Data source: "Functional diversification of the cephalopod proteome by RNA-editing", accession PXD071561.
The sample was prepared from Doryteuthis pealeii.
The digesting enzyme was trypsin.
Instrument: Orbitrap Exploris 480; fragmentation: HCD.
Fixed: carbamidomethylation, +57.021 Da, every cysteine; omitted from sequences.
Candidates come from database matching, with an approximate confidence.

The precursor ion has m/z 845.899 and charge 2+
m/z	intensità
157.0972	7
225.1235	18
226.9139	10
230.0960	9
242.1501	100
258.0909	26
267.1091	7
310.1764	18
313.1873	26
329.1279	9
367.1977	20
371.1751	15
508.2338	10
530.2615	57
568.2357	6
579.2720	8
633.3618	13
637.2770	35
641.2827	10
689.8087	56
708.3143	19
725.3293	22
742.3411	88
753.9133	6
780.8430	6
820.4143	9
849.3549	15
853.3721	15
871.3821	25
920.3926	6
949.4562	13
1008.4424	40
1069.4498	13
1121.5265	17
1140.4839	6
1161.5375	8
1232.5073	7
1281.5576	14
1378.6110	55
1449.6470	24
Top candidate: LQAPCLHEPDYGYK (confidence 99%)
Modifications: only the fixed ones; Chemical formula: C76H111N19O23S; Calculated mass: 1689.7821 Da; Explained intensity: 87%; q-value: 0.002; Observed mass: 1689.783 Da; Cleavage: one end was not made by the enzyme; Order not fixed by the main ion series: L1-Q2, P9-D10, Y13-K14
Fragment matches: 225.1235 -> b2-NH3, 230.0960 -> internal PC-CO, 242.1501 -> b2, 258.0909 -> internal PC, 267.1091 -> internal HE, 310.1764 -> y2, 313.1873 -> b3, 329.1279 -> internal APC, 367.1977 -> y3, 371.1751 -> internal PCL, 508.2338 -> internal PCLH, 530.2615 -> y4, 637.2770 -> internal PCLHE, 641.2827 -> y10²⁺, 689.8087 -> y11²⁺, 725.3293 -> y12²⁺, 742.3411 -> y6, 780.8430 -> y13-NH3²⁺, 820.4143 -> b7, 853.3721 -> y7-H2O, 871.3821 -> y7, 949.4562 -> b8, 1008.4424 -> y8, 1121.5265 -> y9, 1161.5375 -> b10, 1281.5576 -> y10, 1378.6110 -> y11, 1449.6470 -> y12